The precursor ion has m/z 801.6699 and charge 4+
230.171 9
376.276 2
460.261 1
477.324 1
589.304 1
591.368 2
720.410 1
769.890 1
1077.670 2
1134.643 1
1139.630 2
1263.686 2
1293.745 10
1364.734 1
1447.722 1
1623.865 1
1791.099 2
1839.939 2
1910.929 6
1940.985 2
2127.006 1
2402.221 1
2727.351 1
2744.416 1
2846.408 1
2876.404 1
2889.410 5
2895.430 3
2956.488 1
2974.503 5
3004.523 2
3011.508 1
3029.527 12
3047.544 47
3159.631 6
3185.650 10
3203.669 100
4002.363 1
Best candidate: [TMT6plex]-TEETSK[TMT6plex]ETSESQDSEK[TMT6plex]ENTK[TMT6plex]
Confidence in the match: confident, 99%
Elemental formula: C121[13C]16H227N29[15N]4O53
Calculated mass: 3202.6500 Da
Explained intensity: 59%
Cleavages seen: 12 of 19
Source protein: Small ribosomal subunit protein mS31 (MRPS31, Q92665)
Location: 77-96
Organism: Homo sapiens
Observed mass: 3202.650 Da
Order not shown by the fragments: T1-E2, T4-K6, S9-E10, S11-D13, S14-E15
Ion assignments: cleaved tag (230.171); y1 (376.276); b2 (460.261); y2 (477.324); b3 (589.304); y3 (591.368); y4 (720.410); y5 (1077.670); b6 (1134.643); b7 (1263.686); y7 (1293.745); b8 (1364.734); y10 (1623.865); y12 (1839.939); b13 (1910.929); y13 (1940.985); b15 (2127.006); b18 (2727.351); y18 (2744.416); precursor (3203.669)

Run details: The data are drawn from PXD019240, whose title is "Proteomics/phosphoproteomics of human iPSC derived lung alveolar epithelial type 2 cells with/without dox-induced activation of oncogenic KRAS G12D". organism=Homo sapiens. Conditions of this sample: strain: iPSC line with NKX2-1 GFP and SFTPC tdTomato reporters; material: iPSC-derived alveolar epithelial type 2 cells; genotype: doxycycline-inducible KRAS G12D in AAVS1; extract: whole proteome; tmt mix: doxycycline vs vehicle. Digested with trypsin. Instrument used: Q Exactive HF-X. Peaks come from MaxQuant's processed lists, in which most multiply charged fragments are given as 1+.